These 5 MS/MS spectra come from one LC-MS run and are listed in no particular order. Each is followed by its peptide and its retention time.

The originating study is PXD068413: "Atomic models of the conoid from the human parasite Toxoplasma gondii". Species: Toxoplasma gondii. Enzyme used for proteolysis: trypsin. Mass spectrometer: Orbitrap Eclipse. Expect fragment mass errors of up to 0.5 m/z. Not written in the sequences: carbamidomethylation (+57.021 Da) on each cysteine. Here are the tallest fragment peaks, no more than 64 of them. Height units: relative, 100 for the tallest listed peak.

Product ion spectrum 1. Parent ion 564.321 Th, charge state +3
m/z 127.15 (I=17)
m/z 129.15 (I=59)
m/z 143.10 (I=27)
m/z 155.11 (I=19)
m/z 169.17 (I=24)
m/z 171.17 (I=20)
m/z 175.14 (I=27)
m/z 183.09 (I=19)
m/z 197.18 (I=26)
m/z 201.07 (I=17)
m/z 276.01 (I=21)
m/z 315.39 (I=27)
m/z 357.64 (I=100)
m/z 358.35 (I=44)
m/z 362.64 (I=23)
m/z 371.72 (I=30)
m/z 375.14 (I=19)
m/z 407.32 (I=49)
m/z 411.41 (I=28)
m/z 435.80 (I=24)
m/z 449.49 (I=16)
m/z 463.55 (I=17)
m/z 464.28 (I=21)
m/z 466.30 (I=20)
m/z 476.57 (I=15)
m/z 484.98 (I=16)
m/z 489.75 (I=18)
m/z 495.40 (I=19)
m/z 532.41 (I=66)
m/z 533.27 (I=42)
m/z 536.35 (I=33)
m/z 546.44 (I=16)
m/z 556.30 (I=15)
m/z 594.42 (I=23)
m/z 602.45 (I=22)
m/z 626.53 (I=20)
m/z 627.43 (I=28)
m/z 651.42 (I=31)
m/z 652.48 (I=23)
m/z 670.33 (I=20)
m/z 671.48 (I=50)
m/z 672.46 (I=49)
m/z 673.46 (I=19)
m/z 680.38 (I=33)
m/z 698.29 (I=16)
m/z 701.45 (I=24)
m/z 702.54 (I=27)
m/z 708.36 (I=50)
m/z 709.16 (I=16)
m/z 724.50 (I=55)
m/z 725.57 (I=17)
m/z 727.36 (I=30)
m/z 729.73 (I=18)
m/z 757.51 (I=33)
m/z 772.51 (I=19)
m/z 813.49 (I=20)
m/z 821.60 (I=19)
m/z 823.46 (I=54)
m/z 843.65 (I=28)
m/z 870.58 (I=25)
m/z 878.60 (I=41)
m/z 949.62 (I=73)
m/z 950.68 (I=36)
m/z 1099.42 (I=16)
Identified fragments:
175.14 y1
315.39 b5^2+
371.72 b6^2+
407.32 b7^2+
411.41 y7^2+
435.80 b8^2+
627.43 y5
702.54 b13^2+
724.50 y6
725.57 y6 13C
813.49 b7
821.60 y7
870.58 b8
878.60 y8
949.62 y9
950.68 y9 13C
Sequence: THRHPIAGPPPELIR - 0.99
RT: 23.1 min

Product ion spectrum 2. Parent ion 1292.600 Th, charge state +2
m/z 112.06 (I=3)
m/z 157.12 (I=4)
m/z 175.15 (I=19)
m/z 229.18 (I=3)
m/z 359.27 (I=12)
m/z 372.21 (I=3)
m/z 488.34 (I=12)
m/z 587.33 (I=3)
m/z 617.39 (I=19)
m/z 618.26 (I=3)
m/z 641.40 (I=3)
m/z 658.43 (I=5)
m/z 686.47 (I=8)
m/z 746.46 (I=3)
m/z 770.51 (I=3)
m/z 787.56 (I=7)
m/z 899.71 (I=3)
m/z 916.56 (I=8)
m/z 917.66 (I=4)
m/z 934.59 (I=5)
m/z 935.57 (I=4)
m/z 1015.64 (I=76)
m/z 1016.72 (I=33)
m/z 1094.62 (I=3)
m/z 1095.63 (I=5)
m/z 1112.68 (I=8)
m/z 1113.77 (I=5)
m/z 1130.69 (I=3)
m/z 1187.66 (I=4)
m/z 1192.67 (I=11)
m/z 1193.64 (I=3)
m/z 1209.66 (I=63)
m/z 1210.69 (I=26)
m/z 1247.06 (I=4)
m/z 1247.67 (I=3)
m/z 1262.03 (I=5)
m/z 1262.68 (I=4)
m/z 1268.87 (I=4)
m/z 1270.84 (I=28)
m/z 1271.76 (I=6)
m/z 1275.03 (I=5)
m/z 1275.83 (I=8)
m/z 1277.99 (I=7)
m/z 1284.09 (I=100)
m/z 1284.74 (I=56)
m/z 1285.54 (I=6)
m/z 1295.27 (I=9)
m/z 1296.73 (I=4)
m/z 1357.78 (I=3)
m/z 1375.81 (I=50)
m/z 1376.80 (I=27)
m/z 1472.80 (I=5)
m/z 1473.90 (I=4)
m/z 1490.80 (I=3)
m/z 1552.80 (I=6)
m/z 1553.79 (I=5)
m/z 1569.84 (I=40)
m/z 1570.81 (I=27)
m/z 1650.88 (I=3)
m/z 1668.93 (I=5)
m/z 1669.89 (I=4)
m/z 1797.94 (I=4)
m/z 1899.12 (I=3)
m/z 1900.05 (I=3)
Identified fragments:
157.12 y1-18
175.15 y1
229.18 y2-17
359.27 y3
372.21 b3
488.34 y4
587.33 b5
617.39 y5
618.26 y5 13C
658.43 a6
686.47 b6
746.46 y6
770.51 b7-17
787.56 b7
934.59 b8
935.57 b8 13C
1015.64 y9
1016.72 y9 13C
1094.62 b9
1112.68 y10-18
1113.77 y10-18 13C
1130.69 y10
1187.66 y11
1192.67 b10-17
1193.64 b10-17 13C
1209.66 b10
1210.69 b10 13C
1270.84 y12-18
1284.09 precursor-18^2+
1296.73 b11
1357.78 y13-18
1375.81 y13
1376.80 y13 13C
1472.80 y14-18
1473.90 y14-18 13C
1490.80 y14
1552.80 b14-17
1553.79 b14-17 13C
1569.84 b14
1570.81 b14 13C
1668.93 b15
1669.89 b15 13C
1797.94 y16
Sequence: RSQSQVTFCDSTGDVGLEEELAR - 0.99
RT: 65.3 min

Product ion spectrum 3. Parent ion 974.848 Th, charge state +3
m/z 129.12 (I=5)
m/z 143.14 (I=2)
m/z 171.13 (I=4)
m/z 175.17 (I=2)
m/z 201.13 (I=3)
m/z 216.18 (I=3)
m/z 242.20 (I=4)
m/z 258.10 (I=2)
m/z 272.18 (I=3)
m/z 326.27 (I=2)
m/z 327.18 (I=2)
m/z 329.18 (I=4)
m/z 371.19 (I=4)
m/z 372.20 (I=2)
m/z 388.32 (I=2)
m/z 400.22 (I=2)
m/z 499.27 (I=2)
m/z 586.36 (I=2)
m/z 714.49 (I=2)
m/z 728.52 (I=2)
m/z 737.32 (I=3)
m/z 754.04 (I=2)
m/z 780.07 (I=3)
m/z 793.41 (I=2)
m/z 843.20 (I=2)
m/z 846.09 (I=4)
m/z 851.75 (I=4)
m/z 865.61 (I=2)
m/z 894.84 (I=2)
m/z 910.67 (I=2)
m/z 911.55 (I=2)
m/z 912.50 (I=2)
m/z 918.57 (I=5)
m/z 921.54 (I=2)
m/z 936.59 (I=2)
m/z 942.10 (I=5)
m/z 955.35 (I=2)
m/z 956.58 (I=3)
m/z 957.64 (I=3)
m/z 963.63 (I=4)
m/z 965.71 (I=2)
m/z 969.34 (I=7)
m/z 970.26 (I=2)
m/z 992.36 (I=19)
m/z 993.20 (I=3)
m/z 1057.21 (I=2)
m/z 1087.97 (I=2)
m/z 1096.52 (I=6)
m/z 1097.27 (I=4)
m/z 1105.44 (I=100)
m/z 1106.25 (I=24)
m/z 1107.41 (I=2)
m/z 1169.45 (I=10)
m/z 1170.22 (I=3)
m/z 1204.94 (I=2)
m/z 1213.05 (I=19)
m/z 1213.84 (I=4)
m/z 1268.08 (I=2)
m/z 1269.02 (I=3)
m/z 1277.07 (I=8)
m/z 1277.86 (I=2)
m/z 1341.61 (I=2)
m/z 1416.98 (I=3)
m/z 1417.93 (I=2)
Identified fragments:
143.14 a2
171.13 b2
175.17 y1
242.20 b3
272.18 y2
329.18 y6^2+
371.19 b4
400.22 y3
499.27 b5
586.36 b6
728.52 y7
865.61 y8
936.59 y9
963.63 y20^2+
992.36 y21^2+
1105.44 y23^2+
1169.45 y24^2+
1213.05 y25^2+
Sequence: VAAEQSKPEGPQGARPGGVAVAHAVASQPR - 0.99
RT: 26.4 min

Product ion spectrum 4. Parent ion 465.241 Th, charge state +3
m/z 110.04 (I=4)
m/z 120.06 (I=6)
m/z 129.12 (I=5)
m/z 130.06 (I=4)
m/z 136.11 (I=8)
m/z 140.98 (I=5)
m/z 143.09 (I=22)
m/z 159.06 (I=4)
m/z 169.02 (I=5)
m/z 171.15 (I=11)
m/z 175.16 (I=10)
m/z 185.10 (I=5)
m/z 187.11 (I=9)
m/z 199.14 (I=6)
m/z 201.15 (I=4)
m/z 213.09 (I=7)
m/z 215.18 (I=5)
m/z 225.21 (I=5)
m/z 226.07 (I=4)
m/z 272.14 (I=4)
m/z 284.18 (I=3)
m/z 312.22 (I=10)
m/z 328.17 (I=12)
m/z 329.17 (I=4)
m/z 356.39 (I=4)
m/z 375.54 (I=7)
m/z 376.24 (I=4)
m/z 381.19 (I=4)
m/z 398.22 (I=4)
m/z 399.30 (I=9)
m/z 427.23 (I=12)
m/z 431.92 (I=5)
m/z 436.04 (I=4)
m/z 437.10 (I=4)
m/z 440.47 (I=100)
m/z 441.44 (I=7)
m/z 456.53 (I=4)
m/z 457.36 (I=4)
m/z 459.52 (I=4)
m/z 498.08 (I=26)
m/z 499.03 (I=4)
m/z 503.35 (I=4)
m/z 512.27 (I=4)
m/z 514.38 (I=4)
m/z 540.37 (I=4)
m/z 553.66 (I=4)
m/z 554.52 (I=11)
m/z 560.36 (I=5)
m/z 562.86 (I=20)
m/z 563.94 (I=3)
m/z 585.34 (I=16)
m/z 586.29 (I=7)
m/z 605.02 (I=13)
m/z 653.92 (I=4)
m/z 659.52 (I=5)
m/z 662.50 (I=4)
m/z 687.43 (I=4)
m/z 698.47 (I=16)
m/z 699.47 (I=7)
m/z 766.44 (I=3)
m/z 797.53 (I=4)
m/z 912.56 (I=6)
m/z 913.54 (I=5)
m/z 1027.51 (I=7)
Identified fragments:
110.04 imm. H
143.09 a2
171.15 b2
175.16 y1
312.22 y2
399.30 y7^2+
514.38 y9^2+
562.86 y10^2+
585.34 y5
586.29 y5 13C
698.47 y6
699.47 y6 13C
797.53 y7
912.56 y8
1027.51 y9
Sequence: GIVPDDVLSGEHR - 0.99
RT: 49.8 min

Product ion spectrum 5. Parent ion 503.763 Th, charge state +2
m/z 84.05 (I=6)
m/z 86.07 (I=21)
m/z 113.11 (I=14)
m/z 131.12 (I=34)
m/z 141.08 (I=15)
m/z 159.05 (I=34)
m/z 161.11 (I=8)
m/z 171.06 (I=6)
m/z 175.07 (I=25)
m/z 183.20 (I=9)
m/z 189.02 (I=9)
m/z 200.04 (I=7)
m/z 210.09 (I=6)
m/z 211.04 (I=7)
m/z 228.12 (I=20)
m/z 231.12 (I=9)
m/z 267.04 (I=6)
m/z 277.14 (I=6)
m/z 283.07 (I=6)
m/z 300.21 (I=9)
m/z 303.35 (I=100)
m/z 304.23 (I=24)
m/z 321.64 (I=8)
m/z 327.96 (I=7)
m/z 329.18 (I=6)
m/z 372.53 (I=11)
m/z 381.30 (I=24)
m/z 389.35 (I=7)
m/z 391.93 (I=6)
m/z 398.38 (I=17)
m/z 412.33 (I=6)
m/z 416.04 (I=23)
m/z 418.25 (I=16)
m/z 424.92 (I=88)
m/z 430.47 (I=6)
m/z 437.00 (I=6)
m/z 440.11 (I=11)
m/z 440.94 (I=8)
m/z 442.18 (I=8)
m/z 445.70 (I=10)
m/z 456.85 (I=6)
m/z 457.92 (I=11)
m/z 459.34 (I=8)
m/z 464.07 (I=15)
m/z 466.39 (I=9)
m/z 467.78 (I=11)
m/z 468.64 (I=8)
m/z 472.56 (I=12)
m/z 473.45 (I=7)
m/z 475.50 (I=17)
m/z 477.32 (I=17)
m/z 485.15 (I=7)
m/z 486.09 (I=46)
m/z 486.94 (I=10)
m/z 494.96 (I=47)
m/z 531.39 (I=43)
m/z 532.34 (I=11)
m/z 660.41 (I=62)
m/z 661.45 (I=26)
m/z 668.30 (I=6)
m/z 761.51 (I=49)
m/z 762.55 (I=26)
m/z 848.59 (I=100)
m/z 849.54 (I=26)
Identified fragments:
86.07 imm. L/I
131.12 a2
141.08 b2-18
159.05 b2
175.07 y1
228.12 b3-18
303.35 y2
381.30 y6^2+
418.25 y3
424.92 y7^2+
475.50 y8^2+
494.96 precursor-18^2+
531.39 y4
532.34 y4 13C
660.41 y5
661.45 y5 13C
761.51 y6
762.55 y6 13C
848.59 y7
849.54 y7 13C
Sequence: GTSTELDKR - 0.99
RT: 6.6 min